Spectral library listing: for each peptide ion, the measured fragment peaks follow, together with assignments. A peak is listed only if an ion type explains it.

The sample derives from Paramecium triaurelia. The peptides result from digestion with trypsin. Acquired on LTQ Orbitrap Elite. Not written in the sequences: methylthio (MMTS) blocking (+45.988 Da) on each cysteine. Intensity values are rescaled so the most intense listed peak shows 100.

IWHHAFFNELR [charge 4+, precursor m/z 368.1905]
1. 102.054;9.1 <immonium E>
2. 110.071;6.1 <immonium H>
3. 120.080;70.8 <immonium F>
4. 159.091;9.0 <immonium W>
5. 175.118;100.0 <y_1>
6. 200.121;5.3 <y_3-H2O^2>
7. 209.104;2.7 <int HA>
8. 234.122;2.5 <int FN-CO>
9. 262.118;3.7 <int FN>
10. 272.175;9.5 <a_2>
11. 275.125;8.1 <int HH>
12. 288.202;50.0 <y_2>
13. 300.170;5.2 <b_2>
14. 323.165;15.2 <b_5^2>
15. 356.174;2.5 <int HAF>
16. 396.700;27.4 <b_6^2>
17. 399.234;10.5 <y_3-H2O>
18. 417.245;20.3 <y_3>
19. 437.228;7.0 <b_3>
20. 461.203;5.3 <int WHH>
21. 470.234;11.7 <b_7^2>
22. 493.230;6.9 <int HHAF>
23. 514.262;5.3 <y_4-NH3>
24. 527.257;12.7 <b_8^2>
25. 582.772;12.4 <b_9-H2O^2>
26. 645.326;18.6 <b_5>
27. 792.394;22.4 <b_6>
Confidence: very high

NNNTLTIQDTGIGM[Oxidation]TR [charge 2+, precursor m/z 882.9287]
1. 175.119;35.9 <y_1>
2. 212.066;9.4 <b_2-NH3>
3. 216.097;7.9 <int NT>
4. 229.093;41.1 <b_2>
5. 276.166;7.9 <y_2>
6. 326.109;8.3 <b_3-NH3>
7. 330.142;6.3 <int NNT>
8. 343.135;13.0 <b_3>
9. 426.169;26.1 <b_4-H2O>
10. 444.183;38.7 <b_4>
11. 480.223;22.8 <y_4>
12. 539.255;19.3 <b_5-H2O>
13. 640.302;20.5 <b_6-H2O>
14. 650.328;12.3 <y_6>
15. 751.376;23.8 <y_7>
16. 866.402;41.6 <y_8>
17. 994.460;84.3 <y_9>
18. 1107.543;58.9 <y_10>
19. 1144.593;26.8 <y_11-CH4SO>
20. 1208.591;100.0 <y_11>
21. 1321.671;34.8 <y_12>
Confidence: very high

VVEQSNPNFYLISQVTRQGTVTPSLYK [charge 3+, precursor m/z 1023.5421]
1. 171.149;9.5 <a_2>
2. 199.144;9.7 <b_2>
3. 212.103;1.1 <int NP>
4. 229.118;1.5 <int VE>
5. 240.097;4.5 <int EQ-H2O>
6. 258.108;4.2 <int EQ>
7. 357.177;2.3 <int VEQ>
8. 456.246;3.7 <b_4>
9. 459.184;1.4 <int EQSN>
10. 525.267;2.0 <b_5-H2O>
11. 543.280;3.2 <b_5>
12. 607.346;6.8 <y_5>
13. 639.308;3.3 <b_6-H2O>
14. 657.322;3.3 <b_6>
15. 675.875;1.3 <y_12^2>
16. 708.392;4.8 <y_6>
17. 789.437;1.3 <y_14^2>
18. 807.460;1.0 <y_7>
19. 832.953;9.0 <y_15^2>
20. 889.496;6.8 <y_16^2>
21. 965.536;1.2 <y_9>
22. 1015.491;1.1 <b_9>
23. 1017.535;3.6 <prec-H2O^3>
24. 1027.570;12.5 <y_18^2>
25. 1101.104;7.5 <y_19^2>
26. 1158.126;6.8 <y_20^2>
27. 1198.140;4.6 <y_21-NH3^2>
28. 1206.652;100.0 <y_21^2>
29. 1255.159;1.9 <y_22-NH3^2>
30. 1263.675;23.1 <y_22^2>
31. 1298.188;3.2 <y_23-H2O^2>
32. 1307.190;34.7 <y_23^2>
33. 1362.705;4.7 <y_24-NH3^2>
34. 1371.218;12.7 <y_24^2>
35. 1427.234;6.5 <y_25-NH3^2>
36. 1435.741;19.3 <y_25^2>
37. 1664.900;1.3 <y_15>
Confidence: very high

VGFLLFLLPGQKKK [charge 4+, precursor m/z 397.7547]
1. 120.080;74.1 <immonium F>
2. 129.101;6.2 <a_2>
3. 147.112;4.5 <y_1>
4. 199.180;21.0 <int LL-CO>
5. 205.096;4.4 <int GF>
6. 227.175;9.6 <int LL>
7. 229.147;1.4 <y_6^3>
8. 233.164;34.1 <int FL-CO>
9. 261.159;34.9 <int FL>
10. 275.206;3.0 <y_2>
11. 283.139;6.2 <int PGQ>
12. 304.165;41.3 <b_3>
13. 318.181;15.9 <int GFL>
14. 343.221;100.0 <y_6^2>
15. 353.558;2.6 <y_9^3>
16. 374.243;8.6 <int FLL>
17. 389.254;21.2 <a_4>
18. 399.763;34.6 <y_7^2>
19. 411.234;7.0 <int PGQK>
20. 417.249;20.7 <b_4>
21. 431.265;10.2 <int GFLL>
22. 456.304;16.1 <y_8^2>
23. 502.339;8.9 <a_5>
24. 529.839;14.9 <y_9^2>
25. 530.336;15.3 <b_5>
26. 539.329;10.0 <int PGQKK>
27. 586.378;3.8 <y_10^2>
28. 588.382;15.0 <y_5>
29. 642.920;2.0 <y_11^2>
30. 649.407;3.8 <a_6>
31. 677.403;5.5 <b_6>
32. 685.435;89.4 <y_6>
33. 798.520;13.5 <y_7>
34. 911.600;2.8 <y_8>
Confidence: very high

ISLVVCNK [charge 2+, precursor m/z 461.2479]
1. 129.101;9.1 <y_1-H2O>
2. 147.112;5.1 <y_1>
3. 171.149;1.5 <int VV-CO>
4. 173.128;31.8 <a_2>
5. 183.112;4.9 <b_2-H2O>
6. 199.144;3.9 <int VV>
7. 201.123;35.6 <b_2>
8. 213.160;9.0 <int LV>
9. 244.132;5.3 <y_2-NH3>
10. 249.072;2.0 <int VC>
11. 261.155;18.6 <y_2>
12. 296.196;19.1 <b_3-H2O>
13. 300.192;17.3 <int SLV>
14. 314.205;4.5 <b_3>
15. 363.113;3.9 <int VCN>
16. 393.125;6.8 <y_3-NH3>
17. 410.152;46.8 <y_3>
18. 492.194;3.9 <y_4-NH3>
19. 509.220;63.7 <y_4>
20. 591.265;2.1 <y_5-NH3>
21. 608.289;51.0 <y_5>
22. 704.347;2.1 <y_6-NH3>
23. 721.373;50.6 <y_6>
24. 790.392;6.9 <y_7-H2O>
25. 808.405;100.0 <y_7>
Confidence: very high